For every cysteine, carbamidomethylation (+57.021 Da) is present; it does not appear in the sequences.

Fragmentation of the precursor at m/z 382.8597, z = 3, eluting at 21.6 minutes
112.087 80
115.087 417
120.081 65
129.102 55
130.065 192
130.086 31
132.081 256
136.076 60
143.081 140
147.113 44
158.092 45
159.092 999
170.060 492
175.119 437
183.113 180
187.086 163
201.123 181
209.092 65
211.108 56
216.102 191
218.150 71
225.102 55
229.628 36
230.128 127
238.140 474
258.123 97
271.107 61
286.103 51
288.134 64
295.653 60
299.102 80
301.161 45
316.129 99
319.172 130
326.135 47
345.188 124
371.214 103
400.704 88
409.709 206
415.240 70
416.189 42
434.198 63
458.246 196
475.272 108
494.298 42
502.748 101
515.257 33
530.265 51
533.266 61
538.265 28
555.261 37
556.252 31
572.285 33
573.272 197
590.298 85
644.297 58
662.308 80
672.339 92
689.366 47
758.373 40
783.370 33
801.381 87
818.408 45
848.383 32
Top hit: AAWEVDSGRR (confidence 0.99)
Molecular formula: C48H75N17O16
Calculated mass: 1145.5578 Da
Mass error: -0.4 ppm
Intensity explained: 60%
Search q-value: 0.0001
Protein's organism: Mus musculus
Order not fixed by the main ion series: S7-R9
Peak labels:
159.092,imm. W
238.140,y4++
175.119,y1
115.087,a2
409.709,y7++
573.272,y5-NH3
458.246,y4-NH3
143.081,b2
230.128,int. AW-CO
345.188,y6++
475.272,y4
371.214,y3-NH3
502.748,y8++
316.129,int. WE
258.123,int. AW
672.339,y6-NH3
400.704,y7-H2O++
801.381,y7-NH3
590.298,y5
112.087,imm. R-NH3
288.134,int. WE-CO
295.653,y5++
689.366,y6
818.408,y7
158.092,y1-NH3
301.161,int. SGR
416.189,int. DSGR
229.628,y4-NH3++
572.285,y5-H2O
538.265,y9++

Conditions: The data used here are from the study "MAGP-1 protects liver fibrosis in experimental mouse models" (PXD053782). The sample analysed here came from Mus musculus. Conditions of this sample: material: liver extracellular matrix scaffold; genotype: wild type (Mfap2+/+ littermate); treatment: carbon tetrachloride (CCl4) injection; time: 8 weeks of CCl4; extract: decellularized insoluble matrix, in-solution digest. Peptides were produced with trypsin as the protease. MS/MS on LTQ Orbitrap Elite, fragmentation by HCD.